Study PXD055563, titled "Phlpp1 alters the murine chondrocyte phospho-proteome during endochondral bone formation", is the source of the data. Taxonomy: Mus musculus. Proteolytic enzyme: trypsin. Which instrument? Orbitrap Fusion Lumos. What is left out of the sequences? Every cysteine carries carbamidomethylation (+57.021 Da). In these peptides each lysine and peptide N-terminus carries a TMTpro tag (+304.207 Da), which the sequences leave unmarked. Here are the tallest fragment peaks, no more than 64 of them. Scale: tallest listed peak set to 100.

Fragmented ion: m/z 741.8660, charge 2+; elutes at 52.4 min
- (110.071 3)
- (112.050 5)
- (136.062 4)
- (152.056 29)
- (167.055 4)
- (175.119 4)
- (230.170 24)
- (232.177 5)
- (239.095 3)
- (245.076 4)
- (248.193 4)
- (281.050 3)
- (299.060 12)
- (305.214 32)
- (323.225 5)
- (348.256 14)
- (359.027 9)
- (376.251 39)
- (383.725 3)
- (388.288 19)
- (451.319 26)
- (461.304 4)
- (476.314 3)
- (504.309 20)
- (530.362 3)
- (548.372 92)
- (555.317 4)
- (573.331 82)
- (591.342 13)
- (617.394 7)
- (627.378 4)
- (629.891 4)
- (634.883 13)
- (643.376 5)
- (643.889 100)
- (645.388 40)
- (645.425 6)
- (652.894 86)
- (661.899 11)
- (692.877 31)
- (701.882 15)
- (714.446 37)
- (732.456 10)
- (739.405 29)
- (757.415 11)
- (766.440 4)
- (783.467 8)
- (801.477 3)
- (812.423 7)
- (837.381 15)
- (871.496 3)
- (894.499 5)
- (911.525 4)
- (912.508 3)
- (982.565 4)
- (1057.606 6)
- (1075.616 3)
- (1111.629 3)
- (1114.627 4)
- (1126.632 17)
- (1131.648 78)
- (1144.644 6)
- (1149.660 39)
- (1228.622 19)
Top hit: AQS[Phospho]PS[Phospho]PK
Match probability: 0.99
Competing matches: none close
Mods: phosphorylation on S3 and phosphorylation on S5
Molecular formula: C46[13C]14H103N11[15N]4O23P2
Mass error: -0.2 ppm
Explained intensity: 37%
Cleavages seen: 5 of 6
Measured neutral mass: 1481.717 Da
What each peak is: whole tag at 305.214, a(1) at 348.256, b(1) at 376.251, y(1) at 451.319, a(2) at 476.314, b(2) at 504.309, y(2)-H2O at 530.362, y(2) at 548.372, b(3)-H3PO4 at 573.331, y(3)-H3PO4 at 617.394, prec-H3PO4++ at 692.877, y(4)-H3PO4 at 714.446, y(4) at 812.423, b(5)-H3PO4 at 837.381